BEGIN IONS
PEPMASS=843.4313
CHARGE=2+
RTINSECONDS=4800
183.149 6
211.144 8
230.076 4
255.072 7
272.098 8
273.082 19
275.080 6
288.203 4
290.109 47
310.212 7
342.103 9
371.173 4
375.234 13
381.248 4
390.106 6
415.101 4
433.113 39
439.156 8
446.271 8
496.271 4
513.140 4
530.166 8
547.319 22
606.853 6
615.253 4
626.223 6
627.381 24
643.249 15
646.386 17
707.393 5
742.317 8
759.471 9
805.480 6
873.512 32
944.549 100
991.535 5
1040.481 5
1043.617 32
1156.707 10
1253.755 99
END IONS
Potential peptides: {"(carb)-DNC(cam)PLVANLVTASLR": "high"}
Mods: carbamylation on the N-terminus and carbamidomethylation on C3; Formula: C70H120N22O24S; Precursor mass error: -5.1 ppm; Explained intensity: 84%; Protein match: DNA polymerase delta catalytic subunit (POLD1, P28340); Residues: 835-849; Organism: Homo sapiens; Neutral mass: 1684.848 Da; Stretches of unproven order: D1-N2, L14-R15
Interpreted peaks: int PL-CO (183.15), int PL (211.14), b2-H2O (255.07), b2 (273.08), int NC(cam) (275.08), y2 (288.20), int PLV (310.21), int C(cam)PL (371.17), y3 (375.23), int PLVA (381.25), b3-H2O (415.10), b3 (433.11), y4 (446.27), b4-NH3 (513.14), b4 (530.17), y5 (547.32), a5 (615.25), b5-NH3 (626.22), y12(2+) (627.38), b5 (643.25), y6 (646.39), y13(2+) (707.39), b6 (742.32), y7 (759.47), y8 (873.51), y9 (944.55), b9 (1040.48), y10 (1043.62), y11 (1156.71), y12 (1253.76)

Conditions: Organism: Homo sapiens. Recorded for this sample: strain: BT-474; material: cultured breast cancer cells; extract: full proteome, hydrophilic strong anion exchange fractionation; fraction: 4. Digestion was done with trypsin. The experiment used HCD for fragmentation.